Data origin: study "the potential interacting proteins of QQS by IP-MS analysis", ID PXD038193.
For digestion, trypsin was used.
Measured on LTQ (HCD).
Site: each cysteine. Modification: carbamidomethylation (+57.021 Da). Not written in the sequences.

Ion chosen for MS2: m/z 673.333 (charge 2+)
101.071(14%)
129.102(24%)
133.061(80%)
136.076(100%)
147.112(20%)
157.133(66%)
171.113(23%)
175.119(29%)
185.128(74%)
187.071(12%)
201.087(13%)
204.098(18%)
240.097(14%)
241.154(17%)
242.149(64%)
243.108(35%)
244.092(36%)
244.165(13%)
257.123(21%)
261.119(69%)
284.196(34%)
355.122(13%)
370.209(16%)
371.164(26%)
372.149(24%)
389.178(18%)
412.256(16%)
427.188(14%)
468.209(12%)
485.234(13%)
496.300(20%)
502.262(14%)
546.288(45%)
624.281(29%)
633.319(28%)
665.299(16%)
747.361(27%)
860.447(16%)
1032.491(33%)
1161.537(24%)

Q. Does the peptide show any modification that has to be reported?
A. Modifications to report: none.

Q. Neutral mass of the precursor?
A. The calculation (m/z − 1.00728) × 2 returns 1344.651 Da.

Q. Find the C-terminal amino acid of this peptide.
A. K = lysine.

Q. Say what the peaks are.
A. [(147.112, "y1 +K"), (546.288, "y5"), (633.319, "y6 +S"), (747.361, "y7 +N"), (860.447, "y8 +L"), (1032.491, "y10 +GD"), (1161.537, "y11 +E"), (185.128, "b2 +LA"), (129.102, "y1-H2O"), (468.209, "b5-H2O"), (157.133, "a2")]

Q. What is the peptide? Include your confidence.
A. LAEGDLNSPSTNK 0.99

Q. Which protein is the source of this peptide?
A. Brefeldin A-inhibited guanine nucleotide-exchange protein 2 (BIG2, Q9LZX8), residues 1300 to 1312; number of other genes with the same peptide: 4.

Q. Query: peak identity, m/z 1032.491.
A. The signal at m/z 1032.491 corresponds to y10, namely the last 10 residues (GDLNSPSTNK), charge 1+.

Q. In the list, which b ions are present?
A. b2.